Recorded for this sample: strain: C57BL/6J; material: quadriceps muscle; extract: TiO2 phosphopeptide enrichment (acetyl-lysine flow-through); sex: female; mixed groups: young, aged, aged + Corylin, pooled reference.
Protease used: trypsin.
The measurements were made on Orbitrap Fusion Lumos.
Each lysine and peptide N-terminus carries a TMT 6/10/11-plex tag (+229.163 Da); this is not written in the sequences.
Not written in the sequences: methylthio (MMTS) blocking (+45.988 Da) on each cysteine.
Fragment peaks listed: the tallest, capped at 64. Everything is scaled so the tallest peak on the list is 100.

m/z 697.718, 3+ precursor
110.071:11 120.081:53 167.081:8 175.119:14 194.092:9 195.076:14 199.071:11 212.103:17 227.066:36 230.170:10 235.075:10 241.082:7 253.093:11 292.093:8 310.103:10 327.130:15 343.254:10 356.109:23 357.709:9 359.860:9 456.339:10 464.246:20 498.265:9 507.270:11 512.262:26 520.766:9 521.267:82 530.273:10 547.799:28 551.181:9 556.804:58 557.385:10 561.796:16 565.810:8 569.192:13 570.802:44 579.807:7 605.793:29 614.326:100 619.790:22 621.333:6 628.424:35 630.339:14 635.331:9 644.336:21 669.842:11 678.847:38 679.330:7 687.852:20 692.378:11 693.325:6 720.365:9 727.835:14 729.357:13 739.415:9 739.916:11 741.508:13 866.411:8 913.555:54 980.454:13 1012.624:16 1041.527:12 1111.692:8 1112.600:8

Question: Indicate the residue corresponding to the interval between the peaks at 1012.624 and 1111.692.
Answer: The gap amounts to 99.068; the matching residue is valine (V) at residue mass 99.068.

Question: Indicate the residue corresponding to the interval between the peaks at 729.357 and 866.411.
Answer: Observed difference: 137.054. Matching residue: histidine (H). Residue mass: 137.059.

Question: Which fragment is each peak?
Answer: 175.119 -> y1 +R; 614.326 -> y6; 729.357 -> y7 +D; 866.411 -> y8 +H; 980.454 -> y9 +N; 512.262 -> y15^3+; 343.254 -> b1 +L; 456.339 -> b2 +I; 557.385 -> b3 +T; 628.424 -> b4 +A; 741.508 -> b5 +I; 913.555 -> b7 +GD; 1012.624 -> b8 +V; 1111.692 -> b9 +V; 739.415 -> b12^2+ +NHD; 110.071 -> immonium H; 230.170 -> cleaved tag; 739.916 -> b12^2+ isotope

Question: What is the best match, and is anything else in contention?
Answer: LITAIGDVVNHDPAVGDR
P(correct): 0.99
Competing matches: none found